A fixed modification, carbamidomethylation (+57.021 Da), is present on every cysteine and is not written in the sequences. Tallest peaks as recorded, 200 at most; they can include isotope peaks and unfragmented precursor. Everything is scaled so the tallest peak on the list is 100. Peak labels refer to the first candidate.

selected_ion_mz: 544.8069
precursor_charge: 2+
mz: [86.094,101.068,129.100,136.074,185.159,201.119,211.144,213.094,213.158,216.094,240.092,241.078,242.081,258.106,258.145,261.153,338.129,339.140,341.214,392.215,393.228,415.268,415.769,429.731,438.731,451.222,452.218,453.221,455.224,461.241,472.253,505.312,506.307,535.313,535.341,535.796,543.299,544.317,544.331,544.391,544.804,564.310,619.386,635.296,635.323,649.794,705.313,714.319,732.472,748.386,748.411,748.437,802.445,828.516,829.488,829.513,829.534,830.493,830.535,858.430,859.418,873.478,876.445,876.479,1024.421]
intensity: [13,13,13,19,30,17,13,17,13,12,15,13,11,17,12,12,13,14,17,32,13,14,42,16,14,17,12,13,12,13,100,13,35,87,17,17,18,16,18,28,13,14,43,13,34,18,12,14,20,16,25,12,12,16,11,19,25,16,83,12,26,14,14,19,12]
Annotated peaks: y2+ 261.153; y4+ 472.253; y5+ 635.323; y6+ 748.411; y7+ 876.445; y7++ 438.731; b2+ 213.158; b3+ 341.214; y1-H2O+ 129.100; y4-NH3+ 455.224; y7-NH3+ 859.418; precursor-H2O++ 535.796; precursor++ 544.804; immonium L/I 86.094; immonium Y 136.074
Candidate sequences:
  VLQLYPNNK (confidence 0.99)
Modified residues: none | Formula: C50H81N13O14 | Calculated mass: 1087.6026 Da | Precursor error: -3.1 ppm | Explained intensity: 25% | Backbone bonds with an ion: 5 of 8 | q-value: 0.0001 | Protein: Peptidyl-prolyl cis-trans isomerase FKBP4 (FKBP4, Q02790) | Residues: 379-387 | Neutral mass: 1087.599 Da

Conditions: Organism: Homo sapiens. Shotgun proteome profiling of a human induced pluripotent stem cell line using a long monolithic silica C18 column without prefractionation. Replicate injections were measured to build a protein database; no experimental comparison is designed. Recorded for this sample: material: induced pluripotent stem cells; strain: 32R1-P32. Digestion of the proteins employed trypsin. The instrument in this experiment was TripleTOF 5600.